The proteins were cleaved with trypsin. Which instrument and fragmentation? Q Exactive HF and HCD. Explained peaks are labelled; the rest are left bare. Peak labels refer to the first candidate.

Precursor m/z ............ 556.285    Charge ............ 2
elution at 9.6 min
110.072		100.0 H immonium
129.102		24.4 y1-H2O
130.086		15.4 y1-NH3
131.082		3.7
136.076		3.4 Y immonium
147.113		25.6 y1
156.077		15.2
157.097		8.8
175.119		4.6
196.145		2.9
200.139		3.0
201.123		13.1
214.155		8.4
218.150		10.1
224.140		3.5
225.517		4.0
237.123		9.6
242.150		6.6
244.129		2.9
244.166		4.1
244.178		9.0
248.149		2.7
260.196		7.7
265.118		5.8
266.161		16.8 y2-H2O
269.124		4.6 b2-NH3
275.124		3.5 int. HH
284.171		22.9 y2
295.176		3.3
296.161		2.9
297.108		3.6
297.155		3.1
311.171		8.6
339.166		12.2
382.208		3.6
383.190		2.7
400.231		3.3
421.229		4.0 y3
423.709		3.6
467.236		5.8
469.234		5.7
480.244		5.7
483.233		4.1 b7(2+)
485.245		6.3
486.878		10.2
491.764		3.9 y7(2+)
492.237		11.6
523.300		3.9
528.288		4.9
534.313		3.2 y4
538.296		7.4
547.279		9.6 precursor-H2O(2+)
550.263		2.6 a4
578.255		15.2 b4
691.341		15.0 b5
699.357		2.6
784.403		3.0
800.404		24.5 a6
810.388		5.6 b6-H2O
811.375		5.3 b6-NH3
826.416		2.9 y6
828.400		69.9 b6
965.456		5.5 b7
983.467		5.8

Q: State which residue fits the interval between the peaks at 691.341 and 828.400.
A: The residue mass of histidine (H) is 137.059, which matches the gap of 137.059.

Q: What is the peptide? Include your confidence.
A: ERYEIHHK 0.99

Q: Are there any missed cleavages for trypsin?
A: 1: after R2.